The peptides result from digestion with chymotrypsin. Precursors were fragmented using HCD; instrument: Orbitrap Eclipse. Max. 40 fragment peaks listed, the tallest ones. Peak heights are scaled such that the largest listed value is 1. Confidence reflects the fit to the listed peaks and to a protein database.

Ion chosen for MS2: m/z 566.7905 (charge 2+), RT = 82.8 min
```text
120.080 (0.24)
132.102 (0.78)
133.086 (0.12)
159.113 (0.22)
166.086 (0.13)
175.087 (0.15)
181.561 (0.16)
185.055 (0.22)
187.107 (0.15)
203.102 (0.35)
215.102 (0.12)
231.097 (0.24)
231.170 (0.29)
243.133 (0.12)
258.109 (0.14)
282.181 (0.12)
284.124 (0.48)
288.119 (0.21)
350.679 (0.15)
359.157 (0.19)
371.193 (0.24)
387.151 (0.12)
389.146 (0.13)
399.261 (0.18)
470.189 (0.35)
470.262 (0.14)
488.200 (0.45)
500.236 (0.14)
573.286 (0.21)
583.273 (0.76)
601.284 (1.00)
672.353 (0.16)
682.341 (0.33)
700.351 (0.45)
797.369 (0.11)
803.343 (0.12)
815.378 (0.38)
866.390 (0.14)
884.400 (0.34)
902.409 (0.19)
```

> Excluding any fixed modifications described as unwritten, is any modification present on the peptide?
No modification to report.

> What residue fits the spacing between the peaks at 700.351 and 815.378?
The peaks are 115.027 apart, matching aspartate (D) with residue mass 115.027.

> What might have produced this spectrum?
TEGAELVDSVL
Estimated probability: 0.99
Also possible: n/a

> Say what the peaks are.
y1 = 132.102, int(SV-CO) = 159.113, int(SV) = 187.107, a2 = 203.102, int(VD) = 215.102, b2 = 231.097, y2 = 231.170, int(EL) = 243.133, int(EGA) = 258.109, b3 = 288.119, b4 = 359.157, int(GAEL) = 371.193, int(EGAE) = 387.151, b5-H2O = 470.189, b5 = 488.200, a6 = 573.286, b6-H2O = 583.273, b6 = 601.284, a7 = 672.353, b7-H2O = 682.341, b7 = 700.351, b8-H2O = 797.369, b8 = 815.378, b9-H2O = 884.400, b9 = 902.409

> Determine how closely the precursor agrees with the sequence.
Theoretical m/z 566.7902; mass error +0.5 ppm.

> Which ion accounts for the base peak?
Ion b6 is the peak at m/z 601.284: the first 6 residues (TEGAEL), charge 1+.